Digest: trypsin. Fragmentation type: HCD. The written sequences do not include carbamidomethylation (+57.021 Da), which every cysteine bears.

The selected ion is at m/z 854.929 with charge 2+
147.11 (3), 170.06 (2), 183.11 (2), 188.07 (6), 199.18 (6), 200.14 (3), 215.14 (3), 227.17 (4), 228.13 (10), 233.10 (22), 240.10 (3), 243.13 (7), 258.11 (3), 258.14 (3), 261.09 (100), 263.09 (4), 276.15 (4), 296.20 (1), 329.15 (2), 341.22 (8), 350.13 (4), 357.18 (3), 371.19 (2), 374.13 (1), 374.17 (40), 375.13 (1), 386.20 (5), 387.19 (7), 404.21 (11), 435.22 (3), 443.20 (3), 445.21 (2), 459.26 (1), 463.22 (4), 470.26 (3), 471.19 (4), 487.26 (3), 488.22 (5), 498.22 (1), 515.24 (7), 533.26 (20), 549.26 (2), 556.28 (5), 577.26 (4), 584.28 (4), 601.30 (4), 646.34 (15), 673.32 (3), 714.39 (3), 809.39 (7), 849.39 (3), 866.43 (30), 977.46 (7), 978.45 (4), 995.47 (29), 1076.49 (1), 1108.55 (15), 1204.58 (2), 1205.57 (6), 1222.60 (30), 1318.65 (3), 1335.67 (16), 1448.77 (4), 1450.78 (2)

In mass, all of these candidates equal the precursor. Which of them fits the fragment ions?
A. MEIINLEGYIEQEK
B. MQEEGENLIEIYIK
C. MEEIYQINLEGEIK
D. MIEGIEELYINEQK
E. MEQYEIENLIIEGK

Best fit: A

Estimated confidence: 0.99
Ions assigned: y1 at 147.11, y2 at 276.15, y3 at 404.21, y4 at 533.26, y5 at 646.34, y7 at 866.43, y8 at 995.47, y9 at 1108.55, y10 at 1222.60, y11 at 1335.67, y12 at 1448.77, b2 at 261.09, b3 at 374.17, b4 at 487.26, b5 at 601.30, b6 at 714.39, y2-H2O at 258.14, y3-H2O at 386.20, y3-NH3 at 387.19, y4-H2O at 515.24, y7-NH3 at 849.39, y8-H2O at 977.46, y10-H2O at 1204.58, y10-NH3 at 1205.57, y11-NH3 at 1318.65, b5-NH3 at 584.28, a2 at 233.10, a4 at 459.26, internal II-CO at 199.18, internal IN-CO at 200.14, internal EI-CO at 215.14, internal II at 227.17, internal IN at 228.13, internal EQ-H2O at 240.10, internal EI at 243.13, internal EQ at 258.11, internal IIN at 341.22, internal EGY at 350.13, internal NLE at 357.18, internal IEQ at 371.19, internal LEGY at 463.22, internal EIIN at 470.26